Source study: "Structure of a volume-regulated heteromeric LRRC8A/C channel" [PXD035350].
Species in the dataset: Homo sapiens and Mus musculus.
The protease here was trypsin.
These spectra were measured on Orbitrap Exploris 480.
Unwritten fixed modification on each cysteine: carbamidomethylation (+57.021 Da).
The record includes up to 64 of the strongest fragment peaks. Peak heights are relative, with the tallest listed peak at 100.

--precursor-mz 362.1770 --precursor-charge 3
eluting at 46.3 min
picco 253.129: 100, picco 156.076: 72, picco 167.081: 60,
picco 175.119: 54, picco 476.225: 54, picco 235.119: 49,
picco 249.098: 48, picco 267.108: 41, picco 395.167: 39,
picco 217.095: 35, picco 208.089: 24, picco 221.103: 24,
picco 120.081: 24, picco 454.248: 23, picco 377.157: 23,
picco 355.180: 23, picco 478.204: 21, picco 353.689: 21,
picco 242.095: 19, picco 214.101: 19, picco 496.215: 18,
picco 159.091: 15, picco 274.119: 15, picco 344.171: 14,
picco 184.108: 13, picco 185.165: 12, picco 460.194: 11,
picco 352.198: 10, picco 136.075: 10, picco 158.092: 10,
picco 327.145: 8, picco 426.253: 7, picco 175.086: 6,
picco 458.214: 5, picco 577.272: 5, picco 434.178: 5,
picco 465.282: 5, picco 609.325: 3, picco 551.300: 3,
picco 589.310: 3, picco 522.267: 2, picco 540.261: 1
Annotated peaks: y1-NH3 158.092, Imm-W 159.091, y1 175.119, b2-H2O 249.098, b2 267.108, y2-NH3 344.171, b3-H2O 377.157, b3 395.167, y3-H2O 458.214, y3 476.225, b4-H2O 478.204, b4 496.215, y4 589.310
Leading candidate: EHQTLDWR
Estimated probability: 98%
Other candidates: n/a
Mods: none; Precursor mass error: -0.5 ppm; Intensity explained: 36%; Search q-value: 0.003; Neutral mass: 1083.509 Da; Order not shown by the fragments: E1-H2, D6-W7